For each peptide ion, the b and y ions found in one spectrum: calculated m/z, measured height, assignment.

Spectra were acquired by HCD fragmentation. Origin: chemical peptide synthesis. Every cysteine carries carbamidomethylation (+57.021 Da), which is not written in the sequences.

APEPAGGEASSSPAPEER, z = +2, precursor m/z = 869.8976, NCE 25
721.33 : 100 y15²⁺;
785.85 : 31 y16²⁺;
1441.66 : 19 y15;
834.38 : 17 y17²⁺;
698.35 : 15 y6;
298.14 : 12 b3;
959.44 : 11 y9;
169.10 : 10 b2;
1030.48 : 10 y10;
1273.57 : 10 y13;
530.26 : 9 y4;
1344.60 : 8 y14;
872.41 : 8 y8;
1216.54 : 7 y12;
466.23 : 6 b5;
1209.54 : 6 b14;
709.32 : 5 b8;
395.19 : 5 b4;
672.80 : 5 y14²⁺;
1570.70 : 5 y16;
785.38 : 5 y7;
1041.45 : 4 b12;
780.35 : 4 b9;
304.16 : 3 y2;
580.26 : 3 y11²⁺;
580.27 : 3 b7

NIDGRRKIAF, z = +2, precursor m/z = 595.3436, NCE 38
424.27 : 100 y7²⁺;
166.09 : 26 y1;
420.74 : 14 b7²⁺;
512.80 : 13 b9²⁺;
237.12 : 10 y2;
228.13 : 9 b2;
481.78 : 5 y8²⁺

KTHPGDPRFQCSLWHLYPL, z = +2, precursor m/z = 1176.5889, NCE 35
636.31 : 100 b6;
924.44 : 91 b15²⁺;
229.15 : 53 y2;
980.98 : 51 b16²⁺;
367.21 : 47 b3;
1062.52 : 31 b17²⁺;
855.91 : 31 b14²⁺;
762.87 : 22 b13²⁺;
392.22 : 18 y3;
706.33 : 12 b12²⁺

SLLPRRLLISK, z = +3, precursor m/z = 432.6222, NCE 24
575.38 : 100 b10²⁺;
531.86 : 29 b9²⁺;
548.37 : 25 y9²⁺;
147.11 : 18 y1;
491.83 : 11 y8²⁺;
201.12 : 10 b2;
475.32 : 8 b8²⁺;
234.14 : 5 y2;
362.23 : 5 b6²⁺;
604.91 : 5 y10²⁺;
418.78 : 2 b7²⁺;
567.36 : 1 b5;
314.21 : 1 b3;
573.40 : 1 y5;
347.23 : 1 y3

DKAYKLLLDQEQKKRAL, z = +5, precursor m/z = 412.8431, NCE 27
558.31 : 100 y9²⁺;
416.75 : 70 b7²⁺;
500.80 : 42 y8²⁺;
614.85 : 40 y10²⁺;
436.77 : 36 y7²⁺;
478.23 : 25 b4;
360.21 : 22 b6²⁺;
530.81 : 18 b9²⁺;
359.24 : 15 y3;
719.41 : 14 b6;
473.29 : 13 b8²⁺;
487.34 : 12 y4;
244.13 : 11 b2;
372.25 : 10 y6²⁺;
410.24 : 10 y10³⁺;
315.17 : 10 b3;
447.93 : 9 y11³⁺;
671.40 : 9 y11²⁺;
334.20 : 9 y8³⁺;
132.10 : 8 y1;
832.49 : 5 b7;
372.54 : 5 y9³⁺;
582.68 : 4 y14³⁺;
485.63 : 4 y12³⁺;
528.33 : 3 y13³⁺;
308.22 : 3 y5²⁺;
743.49 : 3 y6;
303.67 : 2 b5²⁺;
248.50 : 2 y6³⁺;
872.53 : 2 y7;
244.17 : 1 y4²⁺;
203.14 : 1 y2

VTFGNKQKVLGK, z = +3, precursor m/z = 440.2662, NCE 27
559.84 : 100 y10²⁺;
610.36 : 82 y11²⁺;
486.30 : 19 y9²⁺;
201.12 : 14 b2;
204.13 : 8 y2;
317.22 : 6 y3;
672.44 : 3 y6;
971.60 : 3 y9;
457.79 : 3 y8²⁺;
416.29 : 3 y4;
544.38 : 2 y5;
147.11 : 2 y1;
800.54 : 2 y7;
903.50 : 2 b8;
400.77 : 1 y7²⁺;
914.58 : 1 y8;
586.84 : 1 b11²⁺;
501.79 : 1 b9²⁺;
452.26 : 1 b8²⁺

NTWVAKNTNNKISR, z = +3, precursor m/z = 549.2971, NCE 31
622.86 : 100 y11²⁺;
715.90 : 98 y12²⁺;
573.32 : 82 y10²⁺;
216.10 : 26 b2;
537.80 : 25 y9²⁺;
946.51 : 16 y8;
375.24 : 16 y3;
402.18 : 12 b3;
473.76 : 12 y8²⁺;
175.12 : 9 y1;
617.37 : 8 y5;
262.15 : 7 y2;
766.42 : 7 y13²⁺;
832.46 : 7 y7;
1145.64 : 6 y10;
731.42 : 6 y6;
503.33 : 6 y4;
309.19 : 4 y5²⁺;
416.74 : 3 y7²⁺;
366.21 : 2 y6²⁺;
1074.60 : 2 y9;
501.25 : 2 b4;
252.17 : 1 y4²⁺

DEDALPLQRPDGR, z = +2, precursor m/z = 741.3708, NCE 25
232.14 : 100 y2;
561.82 : 83 y10²⁺;
1250.60 : 73 b11;
683.86 : 69 y12²⁺;
619.34 : 25 y11²⁺;
431.14 : 15 b4;
469.76 : 15 y8²⁺;
938.52 : 11 y8;
444.22 : 7 y4;
544.22 : 6 b5;
1038.52 : 6 b9;
360.10 : 4 b3;
526.30 : 4 y9²⁺;
1135.57 : 3 b10;
175.12 : 3 y1;
245.08 : 2 b2;
1307.62 : 2 b12;
600.32 : 1 y5;
728.38 : 1 y6

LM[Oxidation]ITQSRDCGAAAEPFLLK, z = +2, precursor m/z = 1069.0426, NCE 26
1520.68 : 100 b14;
617.40 : 60 y5;
760.85 : 36 b14²⁺;
882.91 : 26 b16²⁺;
939.45 : 23 b17²⁺;
1121.51 : 17 b9;
995.99 : 16 b18²⁺;
1391.64 : 16 b13;
260.20 : 13 y2;
938.98 : 12 y17²⁺;
961.48 : 11 b8;
373.28 : 10 y3;
1320.60 : 10 b12;
1877.89 : 10 b17;
660.81 : 10 b12²⁺;
809.37 : 10 b15²⁺;
882.44 : 8 y16²⁺;
1249.57 : 7 b11

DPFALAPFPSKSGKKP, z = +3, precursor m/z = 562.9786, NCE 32
116.07 : 100 y1;
536.81 : 81 y10²⁺;
572.33 : 63 y11²⁺;
213.09 : 58 b2;
360.16 : 54 b3;
431.19 : 52 b4;
828.49 : 49 y8;
664.39 : 45 y13²⁺;
628.87 : 29 y12²⁺;
615.31 : 29 b6;
414.75 : 28 y8²⁺;
737.92 : 24 y14²⁺;
544.28 : 23 b5;
1072.61 : 23 y10;
244.17 : 19 y2;
488.28 : 18 y9²⁺;
712.37 : 9 b7;
975.56 : 8 y9;
731.44 : 6 y7;
722.39 : 5 b14²⁺;
644.41 : 5 y6;
859.43 : 4 b8

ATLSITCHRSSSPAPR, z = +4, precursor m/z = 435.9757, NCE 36
628.30 : 100 y11²⁺;
728.36 : 95 y13²⁺;
272.17 : 49 y2;
684.84 : 32 y12²⁺;
175.12 : 31 y1;
577.78 : 29 y10²⁺;
701.36 : 17 y7;
497.76 : 17 y9²⁺;
440.26 : 16 y4;
173.09 : 15 b2;
343.21 : 9 y3;
429.23 : 9 y8²⁺;
614.33 : 7 y6;
527.29 : 4 y5;
419.20 : 3 y11³⁺;
220.63 : 2 y4²⁺;
373.21 : 2 b4;
485.91 : 2 y13³⁺;
784.90 : 2 y14²⁺

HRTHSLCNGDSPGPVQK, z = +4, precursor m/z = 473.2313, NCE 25
589.76 : 100 b10²⁺;
313.19 : 95 y6²⁺;
625.37 : 86 y6;
633.28 : 68 b11²⁺;
528.31 : 53 y5;
471.29 : 29 y4;
532.25 : 26 b9²⁺;
503.74 : 22 b8²⁺;
422.52 : 18 b11³⁺;
712.40 : 18 y7;
446.71 : 17 b7²⁺;
393.51 : 14 b10³⁺;
356.70 : 13 y7²⁺;
355.17 : 11 b9³⁺;
236.15 : 11 y4²⁺;
710.31 : 10 b13²⁺;
336.16 : 7 b8³⁺;
147.11 : 7 y1;
275.17 : 6 y2;
366.70 : 4 b6²⁺;
732.39 : 4 b6;
310.16 : 4 b5²⁺;
374.24 : 3 y3;
473.88 : 2 b13³⁺;
294.17 : 2 b2;
827.43 : 2 y8;
266.64 : 2 b4²⁺;
808.37 : 1 b15²⁺;
892.42 : 1 b7;
264.66 : 1 y5²⁺

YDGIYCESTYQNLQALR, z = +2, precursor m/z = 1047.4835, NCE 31
336.12 : 100 b3;
1193.63 : 58 y10;
1482.70 : 46 y12;
1322.67 : 39 y11;
842.48 : 37 y7;
1005.55 : 36 y8;
279.10 : 33 b2;
1645.76 : 32 y13;
714.43 : 29 y6;
359.24 : 29 y3;
1106.60 : 29 y9;
487.30 : 26 y4;
175.12 : 26 y1;
449.20 : 21 b4;
600.38 : 15 y5;
288.20 : 14 y2;
612.27 : 5 b5;
901.34 : 2 b7;
823.39 : 1 y13²⁺;
772.30 : 1 b6